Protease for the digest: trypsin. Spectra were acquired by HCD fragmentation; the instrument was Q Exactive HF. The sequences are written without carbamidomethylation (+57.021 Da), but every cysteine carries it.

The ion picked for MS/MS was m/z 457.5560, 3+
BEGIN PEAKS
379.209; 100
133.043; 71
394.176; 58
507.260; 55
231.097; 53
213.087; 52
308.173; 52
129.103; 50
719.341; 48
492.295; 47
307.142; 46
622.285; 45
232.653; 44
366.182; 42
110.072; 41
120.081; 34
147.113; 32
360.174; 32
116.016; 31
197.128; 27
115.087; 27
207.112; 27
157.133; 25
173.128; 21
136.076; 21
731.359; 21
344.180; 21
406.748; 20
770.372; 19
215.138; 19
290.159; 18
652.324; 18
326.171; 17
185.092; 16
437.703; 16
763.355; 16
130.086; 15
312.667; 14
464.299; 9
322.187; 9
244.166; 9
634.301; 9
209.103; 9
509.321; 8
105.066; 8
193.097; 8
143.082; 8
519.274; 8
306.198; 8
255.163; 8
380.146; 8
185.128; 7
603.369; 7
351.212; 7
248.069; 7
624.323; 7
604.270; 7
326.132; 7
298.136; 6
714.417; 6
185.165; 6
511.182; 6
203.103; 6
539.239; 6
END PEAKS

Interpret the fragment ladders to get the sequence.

Precursor neutral mass is 1369.646 Da (m/z 457.5560, charge state 3+).

y ions in order from the C-terminus, measured from water plus a proton (19.018):
y1 147.113: +128.095 = K
y2 307.142: +160.029 = C(+57.02)
y3 394.176: +87.034 = S
y4 507.260: +113.084 = L/I
y5 622.285: +115.025 = D
y6 719.341: +97.056 = P
Gap between the last y ion and the whole peptide (MH+): 651.31 = an open gap

b series | from N-terminus | start H+ (1.007):
b? 308.173: +307.166 = an open gap
b? 379.209: +71.036 = A
b? 492.295: +113.086 = L/I
b? 652.324: +160.029 = C(+57.02)

Putting the steps together: <307.166>ALCPDLSCK. This is not a full sequence. Mass does not tell L from I, so L stands for either.

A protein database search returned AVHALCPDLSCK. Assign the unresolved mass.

307.166: AVH, 307.164 by calculation
Total: 1369.648 Da calculated, 1369.646 Da from the precursor.

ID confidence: 0.99
Ion assignments:
immonium H 110.072
y1-H2O 129.103
y1-NH3 130.086
immonium C(cam) 133.043
y1 147.113
int AL-CO 157.133
int PD-CO 185.092
int AL 185.128
int HA 209.103
int PD 213.087
int SC 248.069
b3-H2O 290.159
y2 307.142
b3 308.173
int HAL 322.187
int PDL 326.171
a4 351.212
y6^2 360.174
b4 379.209
y3 394.176
a5 464.299
b5 492.295
y4 507.260
y5 622.285
b6 652.324
y6 719.341
b7-H2O 731.359